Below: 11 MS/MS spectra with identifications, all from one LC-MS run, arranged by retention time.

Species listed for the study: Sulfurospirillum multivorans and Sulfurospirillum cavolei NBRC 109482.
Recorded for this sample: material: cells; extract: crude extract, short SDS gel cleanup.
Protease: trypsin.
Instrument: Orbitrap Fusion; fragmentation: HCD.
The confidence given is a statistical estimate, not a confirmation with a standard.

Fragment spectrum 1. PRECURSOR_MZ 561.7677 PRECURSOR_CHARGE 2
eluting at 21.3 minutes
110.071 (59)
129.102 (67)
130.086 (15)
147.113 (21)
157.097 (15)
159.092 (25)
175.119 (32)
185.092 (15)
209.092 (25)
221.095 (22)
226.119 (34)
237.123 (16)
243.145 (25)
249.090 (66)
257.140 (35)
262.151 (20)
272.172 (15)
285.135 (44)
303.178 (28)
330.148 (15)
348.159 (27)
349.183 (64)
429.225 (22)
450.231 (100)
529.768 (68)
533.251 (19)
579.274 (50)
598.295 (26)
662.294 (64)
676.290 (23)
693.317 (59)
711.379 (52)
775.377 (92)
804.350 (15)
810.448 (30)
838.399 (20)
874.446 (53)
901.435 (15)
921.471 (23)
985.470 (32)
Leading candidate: M[Oxidation]TVIEM[Oxidation]NPR - high
Annotated peaks:
110.071 (59) <unknown>
129.102 (67) <unknown>
130.086 (15) <unknown>
147.113 (21) <unknown>
157.097 (15) <unknown>
159.092 (25) <unknown>
175.119 (32) <y1>
185.092 (15) <b2-64>
209.092 (25) <unknown>
221.095 (22) <a2>
226.119 (34) <unknown>
237.123 (16) <unknown>
243.145 (25) <unknown>
249.090 (66) <b2>
257.140 (35) <unknown>
262.151 (20) <unknown>
272.172 (15) <y2>
285.135 (44) <unknown>
303.178 (28) <unknown>
330.148 (15) <b3-18>
348.159 (27) <b3>
349.183 (64) <unknown>
429.225 (22) <unknown>
450.231 (100) <unknown>
529.768 (68) <parent-64^2+>
533.251 (19) <y4>
579.274 (50) <unknown>
598.295 (26) <y5-64>
662.294 (64) <y5>
676.290 (23) <unknown>
693.317 (59) <unknown>
711.379 (52) <y6-64>
775.377 (92) <y6>
804.350 (15) <unknown>
810.448 (30) <y7-64>
838.399 (20) <unknown>
874.446 (53) <y7>
901.435 (15) <unknown>
921.471 (23) <unknown>
985.470 (32) <unknown>

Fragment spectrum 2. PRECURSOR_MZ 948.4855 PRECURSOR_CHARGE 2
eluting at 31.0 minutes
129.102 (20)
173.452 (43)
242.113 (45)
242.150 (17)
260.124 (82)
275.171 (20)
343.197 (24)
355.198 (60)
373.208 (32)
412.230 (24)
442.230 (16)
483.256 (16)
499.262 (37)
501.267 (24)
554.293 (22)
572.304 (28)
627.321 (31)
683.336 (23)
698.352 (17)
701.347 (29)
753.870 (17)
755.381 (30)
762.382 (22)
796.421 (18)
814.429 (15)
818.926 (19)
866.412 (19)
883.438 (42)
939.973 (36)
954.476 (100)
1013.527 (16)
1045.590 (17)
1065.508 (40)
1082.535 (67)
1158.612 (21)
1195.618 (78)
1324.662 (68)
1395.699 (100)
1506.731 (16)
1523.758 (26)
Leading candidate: SATLQAELQAQQQSHQK - high
Annotated peaks:
129.102 (20) <y1-18>
173.452 (43) <unknown>
242.113 (45) <b3-18>
242.150 (17) <int. LQ>
260.124 (82) <b3>
275.171 (20) <y2>
343.197 (24) <int. TLQ>
355.198 (60) <b4-18>
373.208 (32) <b4>
412.230 (24) <y3>
442.230 (16) <int. LQAE>
483.256 (16) <b5-18>
499.262 (37) <y4>
501.267 (24) <b5>
554.293 (22) <b6-18>
572.304 (28) <b6>
627.321 (31) <y5>
683.336 (23) <b7-18>
698.352 (17) <y12^2+>
701.347 (29) <b7>
753.870 (17) <y13-17^2+>
755.381 (30) <y6>
762.382 (22) <y13^2+>
796.421 (18) <b8-18>
814.429 (15) <b8>
818.926 (19) <y14^2+>
866.412 (19) <y7-17>
883.438 (42) <y7>
939.973 (36) <parent-17^2+>
954.476 (100) <y8>
1013.527 (16) <b10>
1045.590 (17) <unknown>
1065.508 (40) <y9-17>
1082.535 (67) <y9>
1158.612 (21) <unknown>
1195.618 (78) <y10>
1324.662 (68) <y11>
1395.699 (100) <y12>
1506.731 (16) <y13-17>
1523.758 (26) <y13>

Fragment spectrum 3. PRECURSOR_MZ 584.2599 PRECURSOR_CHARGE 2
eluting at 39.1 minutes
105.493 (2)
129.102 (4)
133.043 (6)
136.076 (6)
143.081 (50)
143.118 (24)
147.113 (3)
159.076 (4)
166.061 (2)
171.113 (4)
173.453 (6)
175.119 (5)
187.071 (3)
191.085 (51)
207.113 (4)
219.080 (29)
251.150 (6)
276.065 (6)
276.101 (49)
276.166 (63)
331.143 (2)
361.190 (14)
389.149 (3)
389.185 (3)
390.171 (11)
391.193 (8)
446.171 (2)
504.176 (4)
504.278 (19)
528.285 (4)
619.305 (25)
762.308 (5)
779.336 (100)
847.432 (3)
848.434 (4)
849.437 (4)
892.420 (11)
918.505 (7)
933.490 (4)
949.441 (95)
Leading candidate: SMGIC[Carbamidomethyl]DIDTR - high
Annotated peaks:
105.493 (2) <unknown>
129.102 (4) <unknown>
133.043 (6) <imm. C(cam)>
136.076 (6) <unknown>
143.081 (50) <unknown>
143.118 (24) <int. GI-28>
147.113 (3) <unknown>
159.076 (4) <unknown>
166.061 (2) <unknown>
171.113 (4) <int. GI>
173.453 (6) <unknown>
175.119 (5) <y1>
187.071 (3) <unknown>
191.085 (51) <a2>
207.113 (4) <unknown>
219.080 (29) <b2>
251.150 (6) <unknown>
276.065 (6) <int. C[Carbamidomethyl]D>
276.101 (49) <b3>
276.166 (63) <y2>
331.143 (2) <int. GIC[Carbamidomethyl]>
361.190 (14) <a4>
389.149 (3) <int. IC[Carbamidomethyl]D>
389.185 (3) <b4>
390.171 (11) <y6^2+>
391.193 (8) <y3>
446.171 (2) <int. GIC[Carbamidomethyl]D>
504.176 (4) <int. C[Carbamidomethyl]DID>
504.278 (19) <y4>
528.285 (4) <unknown>
619.305 (25) <y5>
762.308 (5) <y6-17>
779.336 (100) <y6>
847.432 (3) <unknown>
848.434 (4) <unknown>
849.437 (4) <unknown>
892.420 (11) <y7>
918.505 (7) <unknown>
933.490 (4) <unknown>
949.441 (95) <y8>

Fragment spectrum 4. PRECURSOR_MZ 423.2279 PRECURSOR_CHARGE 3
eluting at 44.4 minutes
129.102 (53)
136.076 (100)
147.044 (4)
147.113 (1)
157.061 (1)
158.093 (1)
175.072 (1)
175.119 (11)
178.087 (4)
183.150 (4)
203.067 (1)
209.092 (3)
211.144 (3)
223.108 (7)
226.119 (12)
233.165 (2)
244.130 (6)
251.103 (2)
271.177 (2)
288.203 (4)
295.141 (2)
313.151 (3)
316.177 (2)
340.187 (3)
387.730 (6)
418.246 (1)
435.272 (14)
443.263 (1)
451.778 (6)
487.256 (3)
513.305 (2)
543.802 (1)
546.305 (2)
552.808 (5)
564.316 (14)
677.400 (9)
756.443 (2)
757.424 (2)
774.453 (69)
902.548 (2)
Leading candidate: YSDKPLEFIR - high
Annotated peaks:
129.102 (53) <unknown>
136.076 (100) <imm. Y>
147.044 (4) <unknown>
147.113 (1) <unknown>
157.061 (1) <unknown>
158.093 (1) <y1-17>
175.072 (1) <int. SD-28>
175.119 (11) <y1>
178.087 (4) <unknown>
183.150 (4) <int. PL-28>
203.067 (1) <int. SD>
209.092 (3) <unknown>
211.144 (3) <int. PL>
223.108 (7) <a2>
226.119 (12) <unknown>
233.165 (2) <unknown>
244.130 (6) <int. DK>
251.103 (2) <b2>
271.177 (2) <y2-17>
288.203 (4) <y2>
295.141 (2) <unknown>
313.151 (3) <unknown>
316.177 (2) <unknown>
340.187 (3) <int. PLE>
387.730 (6) <y6^2+>
418.246 (1) <y3-17>
435.272 (14) <y3>
443.263 (1) <y7-17^2+>
451.778 (6) <y7^2+>
487.256 (3) <int. PLEF>
513.305 (2) <unknown>
543.802 (1) <y9-18^2+>
546.305 (2) <y4-18>
552.808 (5) <y9^2+>
564.316 (14) <y4>
677.400 (9) <y5>
756.443 (2) <y6-18>
757.424 (2) <y6-17>
774.453 (69) <y6>
902.548 (2) <y7>

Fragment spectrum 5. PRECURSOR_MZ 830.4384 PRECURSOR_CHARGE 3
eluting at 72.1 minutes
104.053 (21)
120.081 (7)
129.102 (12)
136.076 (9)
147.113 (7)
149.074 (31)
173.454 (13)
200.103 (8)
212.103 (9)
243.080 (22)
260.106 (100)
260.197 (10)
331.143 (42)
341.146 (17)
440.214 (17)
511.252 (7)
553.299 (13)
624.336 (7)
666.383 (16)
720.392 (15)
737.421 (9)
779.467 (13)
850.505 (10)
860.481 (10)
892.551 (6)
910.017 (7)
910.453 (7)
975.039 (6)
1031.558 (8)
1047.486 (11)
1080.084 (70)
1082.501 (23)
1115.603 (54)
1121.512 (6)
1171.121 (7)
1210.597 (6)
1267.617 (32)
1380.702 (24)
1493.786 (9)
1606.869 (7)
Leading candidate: MQAPNEVLLILGKGDETYQEIK - high
Annotated peaks:
104.053 (21) <imm. M>
120.081 (7) <unknown>
129.102 (12) <y1-18>
136.076 (9) <imm. Y>
147.113 (7) <y1>
149.074 (31) <unknown>
173.454 (13) <unknown>
200.103 (8) <int. QA>
212.103 (9) <int. PN>
243.080 (22) <b2-17>
260.106 (100) <b2>
260.197 (10) <y2>
331.143 (42) <b3>
341.146 (17) <int. PNE>
440.214 (17) <int. PNEV>
511.252 (7) <unknown>
553.299 (13) <int. PNEVL>
624.336 (7) <unknown>
666.383 (16) <int. PNEVLL>
720.392 (15) <y19^3+>
737.421 (9) <unknown>
779.467 (13) <unknown>
850.505 (10) <unknown>
860.481 (10) <y15^2+>
892.551 (6) <unknown>
910.017 (7) <y16^2+>
910.453 (7) <y7>
975.039 (6) <unknown>
1031.558 (8) <y18^2+>
1047.486 (11) <unknown>
1080.084 (70) <y19^2+>
1082.501 (23) <y9>
1115.603 (54) <y20^2+>
1121.512 (6) <unknown>
1171.121 (7) <y21-17^2+>
1210.597 (6) <y10>
1267.617 (32) <y11>
1380.702 (24) <y12>
1493.786 (9) <y13>
1606.869 (7) <y14>

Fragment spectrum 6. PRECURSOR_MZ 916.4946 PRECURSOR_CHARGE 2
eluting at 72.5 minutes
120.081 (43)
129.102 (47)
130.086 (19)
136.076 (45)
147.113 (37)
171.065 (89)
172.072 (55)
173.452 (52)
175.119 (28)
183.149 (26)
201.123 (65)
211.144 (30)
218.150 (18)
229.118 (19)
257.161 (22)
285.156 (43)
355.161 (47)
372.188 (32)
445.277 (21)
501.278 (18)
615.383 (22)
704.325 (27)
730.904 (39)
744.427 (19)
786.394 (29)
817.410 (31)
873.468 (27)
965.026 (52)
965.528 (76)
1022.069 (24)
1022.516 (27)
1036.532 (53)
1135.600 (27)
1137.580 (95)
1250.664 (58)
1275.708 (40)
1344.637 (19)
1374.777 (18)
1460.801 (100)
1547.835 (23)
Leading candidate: GNISPLLTYEEGINALK - high
Annotated peaks:
120.081 (43) <unknown>
129.102 (47) <y1-18>
130.086 (19) <y1-17>
136.076 (45) <imm. Y>
147.113 (37) <y1>
171.065 (89) <unknown>
172.072 (55) <b2>
173.452 (52) <unknown>
175.119 (28) <unknown>
183.149 (26) <int. PL-28>
201.123 (65) <int. IS>
211.144 (30) <int. PL>
218.150 (18) <unknown>
229.118 (19) <unknown>
257.161 (22) <a3>
285.156 (43) <b3>
355.161 (47) <b4-17>
372.188 (32) <b4>
445.277 (21) <y4>
501.278 (18) <unknown>
615.383 (22) <y6>
704.325 (27) <unknown>
730.904 (39) <y13^2+>
744.427 (19) <y7>
786.394 (29) <unknown>
817.410 (31) <unknown>
873.468 (27) <y8>
965.026 (52) <unknown>
965.528 (76) <unknown>
1022.069 (24) <unknown>
1022.516 (27) <unknown>
1036.532 (53) <y9>
1135.600 (27) <unknown>
1137.580 (95) <y10>
1250.664 (58) <y11>
1275.708 (40) <unknown>
1344.637 (19) <unknown>
1374.777 (18) <unknown>
1460.801 (100) <y13>
1547.835 (23) <y14>

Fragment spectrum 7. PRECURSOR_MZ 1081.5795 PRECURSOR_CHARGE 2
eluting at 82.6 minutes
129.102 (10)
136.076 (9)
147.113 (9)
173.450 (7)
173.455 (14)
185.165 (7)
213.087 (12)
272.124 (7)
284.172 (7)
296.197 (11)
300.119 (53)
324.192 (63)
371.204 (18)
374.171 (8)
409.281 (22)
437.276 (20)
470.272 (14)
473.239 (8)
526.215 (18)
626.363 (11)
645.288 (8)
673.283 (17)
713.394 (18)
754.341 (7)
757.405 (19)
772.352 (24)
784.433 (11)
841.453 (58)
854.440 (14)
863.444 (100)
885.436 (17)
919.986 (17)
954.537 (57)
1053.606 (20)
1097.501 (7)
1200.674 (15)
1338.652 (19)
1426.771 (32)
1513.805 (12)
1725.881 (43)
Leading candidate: [Gln->pyro-Glu]-QIVIPDSPEFVLGASGVVSHK - high
Annotated peaks:
129.102 (10) <y1-18>
136.076 (9) <unknown>
147.113 (9) <y1>
173.450 (7) <unknown>
173.455 (14) <unknown>
185.165 (7) <unknown>
213.087 (12) <int. PD>
272.124 (7) <unknown>
284.172 (7) <y2>
296.197 (11) <a3>
300.119 (53) <int. PDS>
324.192 (63) <b3>
371.204 (18) <y3>
374.171 (8) <int. PEF>
409.281 (22) <a4>
437.276 (20) <b4>
470.272 (14) <y4>
473.239 (8) <int. PEFV>
526.215 (18) <int. PDSPE>
626.363 (11) <y6>
645.288 (8) <unknown>
673.283 (17) <int. PDSPEF>
713.394 (18) <y7>
754.341 (7) <unknown>
757.405 (19) <y15^2+>
772.352 (24) <unknown>
784.433 (11) <y8>
841.453 (58) <y9>
854.440 (14) <y17-18^2+>
863.444 (100) <y17^2+>
885.436 (17) <unknown>
919.986 (17) <y18^2+>
954.537 (57) <y10>
1053.606 (20) <y11>
1097.501 (7) <unknown>
1200.674 (15) <y12>
1338.652 (19) <unknown>
1426.771 (32) <y14>
1513.805 (12) <y15>
1725.881 (43) <y17>

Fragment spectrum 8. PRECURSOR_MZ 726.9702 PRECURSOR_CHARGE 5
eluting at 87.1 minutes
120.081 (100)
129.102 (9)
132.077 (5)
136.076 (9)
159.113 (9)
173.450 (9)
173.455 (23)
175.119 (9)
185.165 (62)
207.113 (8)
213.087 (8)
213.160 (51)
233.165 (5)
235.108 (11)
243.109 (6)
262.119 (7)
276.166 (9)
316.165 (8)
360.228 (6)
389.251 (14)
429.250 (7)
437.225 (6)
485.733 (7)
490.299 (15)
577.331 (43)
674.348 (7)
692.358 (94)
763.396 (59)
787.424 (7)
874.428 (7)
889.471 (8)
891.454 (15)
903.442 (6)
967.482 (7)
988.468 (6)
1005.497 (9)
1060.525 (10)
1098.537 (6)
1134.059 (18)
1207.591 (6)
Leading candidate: VLFSVQDSGIGIHHDKIEGIFDAFNQADSTITR - fairly high
Annotated peaks:
120.081 (100) <imm. F>
129.102 (9) <unknown>
132.077 (5) <unknown>
136.076 (9) <unknown>
159.113 (9) <unknown>
173.450 (9) <unknown>
173.455 (23) <unknown>
175.119 (9) <y1>
185.165 (62) <a2>
207.113 (8) <int. FS-28>
213.087 (8) <unknown>
213.160 (51) <b2>
233.165 (5) <unknown>
235.108 (11) <int. FS>
243.109 (6) <int. NQ>
262.119 (7) <int. FN>
276.166 (9) <y2>
316.165 (8) <unknown>
360.228 (6) <b3>
389.251 (14) <y3>
429.250 (7) <b4-18>
437.225 (6) <y8-18^2+>
485.733 (7) <unknown>
490.299 (15) <y4>
577.331 (43) <y5>
674.348 (7) <y6-18>
692.358 (94) <y6>
763.396 (59) <y7>
787.424 (7) <unknown>
874.428 (7) <y8-17>
889.471 (8) <unknown>
891.454 (15) <y8>
903.442 (6) <unknown>
967.482 (7) <unknown>
988.468 (6) <y9-17>
1005.497 (9) <y9>
1060.525 (10) <unknown>
1098.537 (6) <unknown>
1134.059 (18) <unknown>
1207.591 (6) <unknown>

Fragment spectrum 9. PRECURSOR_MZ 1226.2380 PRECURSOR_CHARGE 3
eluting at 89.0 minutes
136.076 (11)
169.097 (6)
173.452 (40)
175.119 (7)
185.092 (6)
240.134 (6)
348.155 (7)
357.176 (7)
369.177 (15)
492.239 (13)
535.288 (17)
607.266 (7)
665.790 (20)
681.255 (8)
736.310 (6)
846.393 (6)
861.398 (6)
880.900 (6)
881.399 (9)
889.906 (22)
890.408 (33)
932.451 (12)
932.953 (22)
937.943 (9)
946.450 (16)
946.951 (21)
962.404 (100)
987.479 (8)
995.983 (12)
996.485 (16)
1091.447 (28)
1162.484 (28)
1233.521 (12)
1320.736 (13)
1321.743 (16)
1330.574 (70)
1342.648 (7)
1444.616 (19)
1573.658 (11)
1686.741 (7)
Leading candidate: SPYSMDANLLHISYEGLVLENPAAEPEEDMWR - high
Annotated peaks:
136.076 (11) <imm. Y>
169.097 (6) <int. PA>
173.452 (40) <unknown>
175.119 (7) <y1>
185.092 (6) <b2>
240.134 (6) <int. PAA>
348.155 (7) <b3>
357.176 (7) <int. LEN>
369.177 (15) <int. PAAE>
492.239 (13) <y3>
535.288 (17) <unknown>
607.266 (7) <y4>
665.790 (20) <y11^2+>
681.255 (8) <b6>
736.310 (6) <y5>
846.393 (6) <unknown>
861.398 (6) <b15^2+>
880.900 (6) <b16-18^2+>
881.399 (9) <b16-17^2+>
889.906 (22) <b16^2+>
890.408 (33) <b16^2+ isotope>
932.451 (12) <unknown>
932.953 (22) <unknown>
937.943 (9) <b17-17^2+>
946.450 (16) <b17^2+>
946.951 (21) <b17^2+ isotope>
962.404 (100) <y7>
987.479 (8) <b18-17^2+>
995.983 (12) <b18^2+>
996.485 (16) <b18^2+ isotope>
1091.447 (28) <y8>
1162.484 (28) <y9>
1233.521 (12) <y10>
1320.736 (13) <unknown>
1321.743 (16) <unknown>
1330.574 (70) <y11>
1342.648 (7) <b12>
1444.616 (19) <y12>
1573.658 (11) <y13>
1686.741 (7) <y14>

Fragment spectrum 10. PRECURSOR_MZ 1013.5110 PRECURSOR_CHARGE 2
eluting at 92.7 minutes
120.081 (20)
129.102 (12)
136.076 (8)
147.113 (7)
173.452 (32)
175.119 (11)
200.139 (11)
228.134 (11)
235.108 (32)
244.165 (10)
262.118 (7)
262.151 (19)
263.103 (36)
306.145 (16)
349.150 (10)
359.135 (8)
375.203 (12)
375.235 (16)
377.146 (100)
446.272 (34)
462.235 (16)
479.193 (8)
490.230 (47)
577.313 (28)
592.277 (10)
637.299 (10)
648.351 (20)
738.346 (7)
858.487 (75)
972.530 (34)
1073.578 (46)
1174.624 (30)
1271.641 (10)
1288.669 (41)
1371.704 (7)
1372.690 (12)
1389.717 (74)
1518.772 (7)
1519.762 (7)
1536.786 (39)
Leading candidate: DFNLFTNTTNPLAMALSR - high
Annotated peaks:
120.081 (20) <imm. F>
129.102 (12) <unknown>
136.076 (8) <unknown>
147.113 (7) <unknown>
173.452 (32) <unknown>
175.119 (11) <y1>
200.139 (11) <int. NL-28>
228.134 (11) <int. NL>
235.108 (32) <a2>
244.165 (10) <unknown>
262.118 (7) <int. FN>
262.151 (19) <y2>
263.103 (36) <b2>
306.145 (16) <unknown>
349.150 (10) <a3>
359.135 (8) <b3-18>
375.203 (12) <int. FNL>
375.235 (16) <y3>
377.146 (100) <b3>
446.272 (34) <y4>
462.235 (16) <a4>
479.193 (8) <unknown>
490.230 (47) <b4>
577.313 (28) <y5>
592.277 (10) <unknown>
637.299 (10) <b5>
648.351 (20) <y6>
738.346 (7) <b6>
858.487 (75) <y8>
972.530 (34) <y9>
1073.578 (46) <y10>
1174.624 (30) <y11>
1271.641 (10) <y12-17>
1288.669 (41) <y12>
1371.704 (7) <y13-18>
1372.690 (12) <y13-17>
1389.717 (74) <y13>
1518.772 (7) <y14-18>
1519.762 (7) <y14-17>
1536.786 (39) <y14>

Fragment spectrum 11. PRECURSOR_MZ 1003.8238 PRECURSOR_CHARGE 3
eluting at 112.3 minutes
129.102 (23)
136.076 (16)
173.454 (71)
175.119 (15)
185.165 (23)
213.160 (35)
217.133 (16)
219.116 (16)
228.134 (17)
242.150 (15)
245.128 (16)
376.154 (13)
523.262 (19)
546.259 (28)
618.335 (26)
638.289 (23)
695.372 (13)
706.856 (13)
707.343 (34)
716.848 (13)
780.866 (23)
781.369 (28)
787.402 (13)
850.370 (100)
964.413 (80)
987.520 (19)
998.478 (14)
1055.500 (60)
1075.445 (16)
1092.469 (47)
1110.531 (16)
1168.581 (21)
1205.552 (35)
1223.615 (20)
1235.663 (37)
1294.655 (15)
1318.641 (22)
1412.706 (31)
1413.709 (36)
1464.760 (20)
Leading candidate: M[Oxidation]VEGIIQTVMETTEILLQNPDDYNAR - fairly high
Annotated peaks:
129.102 (23) <unknown>
136.076 (16) <imm. Y>
173.454 (71) <unknown>
175.119 (15) <y1>
185.165 (23) <unknown>
213.160 (35) <unknown>
217.133 (16) <unknown>
219.116 (16) <a2>
228.134 (17) <unknown>
242.150 (15) <int. IQ>
245.128 (16) <unknown>
376.154 (13) <b3>
523.262 (19) <y4>
546.259 (28) <b5>
618.335 (26) <unknown>
638.289 (23) <y5>
695.372 (13) <unknown>
706.856 (13) <unknown>
707.343 (34) <unknown>
716.848 (13) <unknown>
780.866 (23) <unknown>
781.369 (28) <unknown>
787.402 (13) <b7>
850.370 (100) <y7>
964.413 (80) <y8>
987.520 (19) <b9>
998.478 (14) <unknown>
1055.500 (60) <unknown>
1075.445 (16) <y9-17>
1092.469 (47) <y9>
1110.531 (16) <unknown>
1168.581 (21) <unknown>
1205.552 (35) <y10>
1223.615 (20) <unknown>
1235.663 (37) <unknown>
1294.655 (15) <unknown>
1318.641 (22) <y11>
1412.706 (31) <unknown>
1413.709 (36) <y12-18>
1464.760 (20) <unknown>